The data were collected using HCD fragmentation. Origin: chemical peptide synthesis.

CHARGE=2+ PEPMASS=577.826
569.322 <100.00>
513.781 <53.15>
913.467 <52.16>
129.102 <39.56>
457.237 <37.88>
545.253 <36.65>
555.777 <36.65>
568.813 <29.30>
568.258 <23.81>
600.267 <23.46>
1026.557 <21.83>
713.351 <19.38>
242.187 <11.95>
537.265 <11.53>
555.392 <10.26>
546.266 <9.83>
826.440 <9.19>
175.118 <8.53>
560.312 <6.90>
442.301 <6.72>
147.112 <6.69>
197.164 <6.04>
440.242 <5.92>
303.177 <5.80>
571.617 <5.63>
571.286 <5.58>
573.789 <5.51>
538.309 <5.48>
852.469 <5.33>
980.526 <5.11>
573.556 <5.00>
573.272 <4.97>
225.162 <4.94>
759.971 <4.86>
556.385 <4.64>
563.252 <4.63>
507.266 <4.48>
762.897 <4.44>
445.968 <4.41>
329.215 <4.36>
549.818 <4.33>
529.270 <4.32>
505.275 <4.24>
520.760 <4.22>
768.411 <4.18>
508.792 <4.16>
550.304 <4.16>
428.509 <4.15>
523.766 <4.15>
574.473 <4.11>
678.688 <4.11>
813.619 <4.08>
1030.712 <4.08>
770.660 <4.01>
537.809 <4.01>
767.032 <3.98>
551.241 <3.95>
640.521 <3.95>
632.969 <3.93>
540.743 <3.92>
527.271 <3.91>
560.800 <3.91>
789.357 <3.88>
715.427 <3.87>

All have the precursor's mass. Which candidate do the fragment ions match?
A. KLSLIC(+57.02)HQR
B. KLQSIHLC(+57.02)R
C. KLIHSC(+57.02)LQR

Answer: A (KLSLIC(+57.02)HQR). How many b and y ions does each candidate match? 17 for A, 7 for B and 9 for C.

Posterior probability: 99%
Explained peaks: 175.12 is y1, 225.16 is b2-NH3, 242.19 is b2, 303.18 is y2, 329.22 is b3, 440.24 is y3, 442.30 is b4, 457.24 is y7²⁺, 505.28 is y8-NH3²⁺, 513.78 is y8²⁺, 555.39 is b5, 568.81 is prec-H2O²⁺, 569.32 is prec-NH3²⁺, 600.27 is y4, 713.35 is y5, 715.43 is b6, 826.44 is y6, 852.47 is b7, 913.47 is y7, 980.53 is b8, 1026.56 is y8